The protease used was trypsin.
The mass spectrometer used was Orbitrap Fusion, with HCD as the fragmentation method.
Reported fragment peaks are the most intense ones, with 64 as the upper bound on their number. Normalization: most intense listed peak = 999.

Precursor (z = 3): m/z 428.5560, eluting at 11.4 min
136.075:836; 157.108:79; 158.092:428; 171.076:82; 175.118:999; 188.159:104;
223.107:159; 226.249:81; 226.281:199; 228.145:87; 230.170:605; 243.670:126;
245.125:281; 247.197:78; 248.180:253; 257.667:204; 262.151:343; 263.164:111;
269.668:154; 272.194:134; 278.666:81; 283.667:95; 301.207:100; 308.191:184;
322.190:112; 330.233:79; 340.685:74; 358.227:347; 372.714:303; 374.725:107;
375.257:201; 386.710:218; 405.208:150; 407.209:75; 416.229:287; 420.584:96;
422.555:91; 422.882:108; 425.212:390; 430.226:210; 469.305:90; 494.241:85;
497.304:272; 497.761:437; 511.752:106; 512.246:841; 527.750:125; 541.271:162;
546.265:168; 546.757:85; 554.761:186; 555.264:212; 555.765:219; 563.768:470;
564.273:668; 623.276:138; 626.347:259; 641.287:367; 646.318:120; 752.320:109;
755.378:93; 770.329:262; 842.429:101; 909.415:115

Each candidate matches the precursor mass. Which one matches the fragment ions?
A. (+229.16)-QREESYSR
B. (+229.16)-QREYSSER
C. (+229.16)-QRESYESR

A. Counting the matched b and y ions gives 12 for A, 7 for B and 9 for C.

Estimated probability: 99%
Annotation:
* 136.075 = immonium Y
* 157.108 = y(1)-H2O
* 158.092 = y(1)-NH3
* 175.118 = y(1)
* 230.170 = intact tag
* 245.125 = y(2)-NH3
* 257.667 = b(2)^2
* 262.151 = y(2)
* 322.190 = b(3)^2
* 330.233 = a(1)
* 358.227 = b(1)
* 386.710 = b(4)^2
* 422.555 = precursor-H2O^3
* 422.882 = precursor-NH3^3
* 425.212 = y(3)
* 430.226 = b(5)^2
* 497.304 = b(2)-NH3
* 511.752 = b(6)^2
* 512.246 = y(4)
* 546.265 = b(7)-H2O^2
* 546.757 = b(7)-NH3^2
* 623.276 = y(5)-H2O
* 626.347 = b(3)-NH3
* 641.287 = y(5)
* 752.320 = y(6)-H2O
* 770.329 = y(6)